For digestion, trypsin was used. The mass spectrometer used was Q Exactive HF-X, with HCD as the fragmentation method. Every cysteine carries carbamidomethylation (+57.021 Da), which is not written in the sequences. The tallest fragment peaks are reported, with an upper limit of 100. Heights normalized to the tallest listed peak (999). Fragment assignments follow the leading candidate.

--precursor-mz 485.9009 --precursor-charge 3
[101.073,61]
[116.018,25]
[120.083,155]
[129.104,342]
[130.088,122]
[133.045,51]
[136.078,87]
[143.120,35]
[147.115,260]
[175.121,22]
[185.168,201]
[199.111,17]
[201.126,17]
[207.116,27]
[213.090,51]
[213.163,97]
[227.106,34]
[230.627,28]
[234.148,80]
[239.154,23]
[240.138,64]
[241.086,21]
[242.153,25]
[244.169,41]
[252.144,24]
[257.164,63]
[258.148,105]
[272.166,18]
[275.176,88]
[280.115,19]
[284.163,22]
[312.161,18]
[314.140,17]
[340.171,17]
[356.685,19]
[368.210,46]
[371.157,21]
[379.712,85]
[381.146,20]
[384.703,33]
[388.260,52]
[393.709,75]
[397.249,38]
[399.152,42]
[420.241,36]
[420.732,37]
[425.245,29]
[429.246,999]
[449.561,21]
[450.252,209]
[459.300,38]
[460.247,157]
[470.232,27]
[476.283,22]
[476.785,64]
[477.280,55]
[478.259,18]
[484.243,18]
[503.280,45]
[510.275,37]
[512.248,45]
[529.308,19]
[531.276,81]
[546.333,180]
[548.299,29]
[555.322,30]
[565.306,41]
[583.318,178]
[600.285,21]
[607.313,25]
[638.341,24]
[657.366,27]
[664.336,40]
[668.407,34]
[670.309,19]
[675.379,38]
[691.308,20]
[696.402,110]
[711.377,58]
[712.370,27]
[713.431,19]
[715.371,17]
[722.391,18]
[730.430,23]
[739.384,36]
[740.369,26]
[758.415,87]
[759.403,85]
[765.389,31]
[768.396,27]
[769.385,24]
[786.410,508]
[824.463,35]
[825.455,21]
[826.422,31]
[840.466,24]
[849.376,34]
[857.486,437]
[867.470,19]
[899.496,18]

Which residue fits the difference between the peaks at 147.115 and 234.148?
The gap amounts to 87.033; the matching residue is serine (S) at residue mass 87.032.

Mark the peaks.
y1 +K 147.115
y2 +S 234.148
y4 +PE 460.247
y4++ 230.627
y5 +F 607.313
y6 +G 664.336
y7 +T 765.389
b4 368.210
b5 +Y 531.276
b6 +C 691.308
b8 +TG 849.376
y1-H2O 129.104
y1-NH3 130.088
a5 503.280
imm(F) 120.083
imm(C(cam)) 133.045
imm(Y) 136.078

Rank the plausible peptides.
RPGGYCTGFPESK [99%]

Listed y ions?
y1, y2, y4, y5, y6 and y7.

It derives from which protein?
M3 family oligoendopeptidase (MX635_13160, A0AAW8RC27, Carnobacterium divergens), residues 358 to 370 (not unique: other genes encoding it, 1).

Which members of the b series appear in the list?
b4, b5, b6 and b8.